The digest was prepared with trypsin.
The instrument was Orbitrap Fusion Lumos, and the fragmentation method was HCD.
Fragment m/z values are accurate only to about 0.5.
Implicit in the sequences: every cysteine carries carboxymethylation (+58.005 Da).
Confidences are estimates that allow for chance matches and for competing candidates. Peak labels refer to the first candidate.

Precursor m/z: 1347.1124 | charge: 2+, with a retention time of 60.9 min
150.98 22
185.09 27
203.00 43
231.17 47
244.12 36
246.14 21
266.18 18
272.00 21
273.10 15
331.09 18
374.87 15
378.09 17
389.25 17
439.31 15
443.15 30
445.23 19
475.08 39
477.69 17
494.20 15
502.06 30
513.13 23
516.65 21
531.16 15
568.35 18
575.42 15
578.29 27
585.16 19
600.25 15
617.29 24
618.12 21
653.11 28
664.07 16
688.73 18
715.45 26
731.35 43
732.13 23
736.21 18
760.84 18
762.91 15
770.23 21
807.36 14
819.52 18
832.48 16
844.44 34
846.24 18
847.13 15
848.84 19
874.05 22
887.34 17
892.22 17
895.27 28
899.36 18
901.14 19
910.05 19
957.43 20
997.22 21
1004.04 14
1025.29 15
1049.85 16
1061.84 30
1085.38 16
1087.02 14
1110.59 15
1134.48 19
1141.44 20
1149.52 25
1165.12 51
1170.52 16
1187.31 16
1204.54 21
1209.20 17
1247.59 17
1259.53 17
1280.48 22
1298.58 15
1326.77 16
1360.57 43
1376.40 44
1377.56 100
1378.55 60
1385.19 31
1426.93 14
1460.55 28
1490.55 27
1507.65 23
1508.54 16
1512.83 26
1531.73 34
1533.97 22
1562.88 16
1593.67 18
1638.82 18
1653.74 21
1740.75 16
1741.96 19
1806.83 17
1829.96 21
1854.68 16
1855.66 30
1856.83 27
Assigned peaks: 244.12: y2 +PK, 331.09: y3 +S, 445.23: y4 +N, 502.06: y5 +G, 617.29: y6 +N[Deamidated], 731.35: y7 +N, 844.44: y8 +L, 957.43: y9 +L, 1377.56: y13, 1490.55: y14 +I, 1653.74: y15 +Y, 1740.75: y16 +S, 899.36: y17²⁺ +G, 1854.68: y18 +G, 231.17: b2 +MV, 378.09: b3 +F, 653.11: b6 +TSS, 600.25: y6-NH3, 1360.57: y13-NH3, 1298.58: b13-H2O, 203.00: a2, 1378.55: y13 13C
Sequence: MVFTSSADGGSYICTGTLLNN[Deamidated]GNSPK [secure]
Explained intensity: 30% | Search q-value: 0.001 | Precursor neutral mass: 2692.210 Da